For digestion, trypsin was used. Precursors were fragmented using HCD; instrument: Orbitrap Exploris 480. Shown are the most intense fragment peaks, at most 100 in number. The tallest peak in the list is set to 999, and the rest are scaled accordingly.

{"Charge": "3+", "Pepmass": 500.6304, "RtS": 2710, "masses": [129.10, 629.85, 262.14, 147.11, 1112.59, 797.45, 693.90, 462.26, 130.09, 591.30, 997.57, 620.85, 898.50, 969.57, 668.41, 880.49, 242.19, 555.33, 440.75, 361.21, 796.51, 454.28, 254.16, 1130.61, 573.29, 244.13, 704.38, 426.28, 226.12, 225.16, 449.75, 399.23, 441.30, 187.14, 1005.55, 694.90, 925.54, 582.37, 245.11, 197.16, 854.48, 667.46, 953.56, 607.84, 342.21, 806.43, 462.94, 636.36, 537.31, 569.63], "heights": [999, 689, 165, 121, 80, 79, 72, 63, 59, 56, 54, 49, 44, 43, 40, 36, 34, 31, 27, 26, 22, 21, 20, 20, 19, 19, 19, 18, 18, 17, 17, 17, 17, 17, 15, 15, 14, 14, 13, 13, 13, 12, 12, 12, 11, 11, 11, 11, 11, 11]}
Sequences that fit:
1. LKPRSITIETVDK: 0.99
Chemical formula: C66H118N18O21
Monoisotopic mass: 1498.8719 Da
Precursor error: -1.7 ppm
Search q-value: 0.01
Order not fixed by the main ion series: P3-R4, I6-T7
Ions assigned: 147.11 -> y(1); 262.14 -> y(2); 361.21 -> y(3); 462.26 -> y(4); 591.30 -> y(5); 704.38 -> y(6); 1005.55 -> y(9); 629.85 -> y(11)²⁺; 693.90 -> y(12)²⁺; 462.94 -> y(12)³⁺; 242.19 -> b(2); 582.37 -> b(5); 796.51 -> b(7); 129.10 -> y(1)-H2O; 130.09 -> y(1)-NH3; 244.13 -> y(2)-H2O; 245.11 -> y(2)-NH3; 573.29 -> y(5)-H2O; 620.85 -> y(11)-H2O²⁺; 225.16 -> b(2)-NH3; 254.16 -> internal-PR; 454.28 -> internal-PRSI; 555.33 -> internal-PRSIT; 668.41 -> internal-PRSITI